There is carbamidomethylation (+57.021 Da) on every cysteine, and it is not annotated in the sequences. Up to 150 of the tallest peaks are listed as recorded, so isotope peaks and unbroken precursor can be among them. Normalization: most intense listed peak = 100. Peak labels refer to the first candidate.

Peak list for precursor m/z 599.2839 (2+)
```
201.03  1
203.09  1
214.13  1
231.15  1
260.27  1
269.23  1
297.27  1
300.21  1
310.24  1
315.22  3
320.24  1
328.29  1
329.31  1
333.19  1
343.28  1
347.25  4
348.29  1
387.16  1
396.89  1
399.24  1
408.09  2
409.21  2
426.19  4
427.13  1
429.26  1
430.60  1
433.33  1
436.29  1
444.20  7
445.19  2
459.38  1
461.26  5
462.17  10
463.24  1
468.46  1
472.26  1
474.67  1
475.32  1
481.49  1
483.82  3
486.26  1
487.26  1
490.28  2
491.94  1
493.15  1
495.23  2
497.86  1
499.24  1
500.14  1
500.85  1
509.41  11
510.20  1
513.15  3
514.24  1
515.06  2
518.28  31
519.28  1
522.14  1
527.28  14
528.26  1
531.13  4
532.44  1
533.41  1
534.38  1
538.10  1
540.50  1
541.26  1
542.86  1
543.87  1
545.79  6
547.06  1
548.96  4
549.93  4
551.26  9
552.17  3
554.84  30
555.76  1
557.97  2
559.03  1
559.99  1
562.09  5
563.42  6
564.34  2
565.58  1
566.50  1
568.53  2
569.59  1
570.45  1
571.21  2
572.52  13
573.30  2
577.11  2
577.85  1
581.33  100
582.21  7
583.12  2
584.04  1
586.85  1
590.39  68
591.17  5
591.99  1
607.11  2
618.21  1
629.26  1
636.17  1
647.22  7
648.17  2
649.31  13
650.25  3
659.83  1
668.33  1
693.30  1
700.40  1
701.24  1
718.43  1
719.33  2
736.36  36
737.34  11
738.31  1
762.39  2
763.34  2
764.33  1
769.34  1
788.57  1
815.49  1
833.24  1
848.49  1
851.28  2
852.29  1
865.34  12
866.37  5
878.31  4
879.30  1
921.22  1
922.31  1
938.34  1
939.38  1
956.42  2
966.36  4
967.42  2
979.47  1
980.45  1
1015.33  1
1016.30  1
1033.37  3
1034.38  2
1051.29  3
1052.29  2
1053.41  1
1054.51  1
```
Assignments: {"347.25": "y3", "461.26": "y4", "649.31": "y6", "736.36": "y7", "865.34": "y8", "966.36": "y9", "483.82": "y9 2+", "527.28": "y10 2+", "462.17": "b5", "851.28": "b9", "1051.29": "b11", "518.28": "y10-H2O 2+", "315.22": "b4-H2O", "531.13": "b6-H2O", "1033.37": "b11-H2O", "590.39": "prec-H2O 2+", "463.24": "b5 13C", "650.25": "y6 13C", "852.29": "b9 13C", "866.37": "y8 13C", "967.42": "y9 13C", "1052.29": "b11 13C"}
Proposed peptides:
1. GSSTESSTNSLK	0.99
Modifications: none
Theoretical neutral mass: 1196.5521 Da
Precursor mass error: +1.0 ppm
Measured neutral mass: 1196.553 Da
Order not fixed by the main ion series: G1-S2, S7-T8, S10-L11

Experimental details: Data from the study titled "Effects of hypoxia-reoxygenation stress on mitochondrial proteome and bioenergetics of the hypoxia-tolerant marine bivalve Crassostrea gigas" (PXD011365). Taxonomy: Magallana gigas. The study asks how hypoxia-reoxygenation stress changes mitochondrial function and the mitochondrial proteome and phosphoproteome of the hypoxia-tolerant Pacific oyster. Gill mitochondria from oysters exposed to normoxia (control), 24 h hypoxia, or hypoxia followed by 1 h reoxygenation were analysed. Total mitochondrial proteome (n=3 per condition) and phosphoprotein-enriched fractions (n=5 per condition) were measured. Sample conditions: material: gill mitochondria; extract: phosphoprotein-enriched mitochondrial proteins. The protease used was trypsin. Low-resolution MS/MS; allow 0.5 m/z on fragment masses.